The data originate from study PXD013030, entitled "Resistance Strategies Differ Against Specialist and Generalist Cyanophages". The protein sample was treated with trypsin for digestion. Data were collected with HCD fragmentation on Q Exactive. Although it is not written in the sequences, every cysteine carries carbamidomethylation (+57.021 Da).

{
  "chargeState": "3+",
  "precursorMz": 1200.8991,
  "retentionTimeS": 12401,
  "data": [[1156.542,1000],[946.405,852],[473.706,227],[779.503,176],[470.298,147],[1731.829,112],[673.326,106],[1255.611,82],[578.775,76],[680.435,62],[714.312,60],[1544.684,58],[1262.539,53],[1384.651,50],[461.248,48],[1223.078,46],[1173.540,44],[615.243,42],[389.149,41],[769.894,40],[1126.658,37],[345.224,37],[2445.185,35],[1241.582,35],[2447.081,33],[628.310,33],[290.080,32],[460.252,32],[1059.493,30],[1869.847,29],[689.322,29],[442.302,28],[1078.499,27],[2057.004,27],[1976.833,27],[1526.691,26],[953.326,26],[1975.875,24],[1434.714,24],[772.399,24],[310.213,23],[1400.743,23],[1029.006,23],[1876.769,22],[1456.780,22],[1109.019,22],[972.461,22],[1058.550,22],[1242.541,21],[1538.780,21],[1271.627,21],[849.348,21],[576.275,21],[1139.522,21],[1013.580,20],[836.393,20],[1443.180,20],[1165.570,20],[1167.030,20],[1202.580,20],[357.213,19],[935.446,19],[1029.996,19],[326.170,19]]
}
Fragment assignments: 1156.542 (y10), 946.405 (y8), 473.706 (y8²⁺), 779.503 (b7), 470.298 (b4), 1731.829 (b15), 1255.611 (y11), 578.775 (y10²⁺), 680.435 (b6), 714.312 (int(PDLCEV)), 1544.684 (y13), 1384.651 (y12), 1223.078 (b21²⁺), 1173.540 (b20²⁺), 615.243 (int(PDLCE)), 389.149 (int(DLC)), 1126.658 (b10), 345.224 (y3), 628.310 (y11²⁺), 290.080 (int(CE)), 460.252 (y4), 1059.493 (y9), 1869.847 (y16), 689.322 (y6), 442.302 (a4), 2057.004 (b18), 310.213 (int(PLV)), 1029.006 (b18²⁺), 1456.780 (b13), 1109.019 (b19²⁺), 972.461 (b17²⁺), 849.348 (y7), 1139.522 (y10-NH3), 1013.580 (b9), 357.213 (b3), 326.170 (int(DIP))
Candidates:
#1 KLDIPLVSM[Oxidation]LDTNCDPDLCEVPIPCNDDAVR, 0.99
PTMs: oxidation on M9
Calculated monoisotopic mass: 3599.6616 Da
Error: +3.9 ppm
Intensity explained: 81%
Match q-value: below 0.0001
Precursor neutral mass: 3599.675 Da
Order not shown by the fragments: K1-D3, P5-L6, S8-M9, D11-N13, C14-D15, P16-D17, N26-D27, A29-R31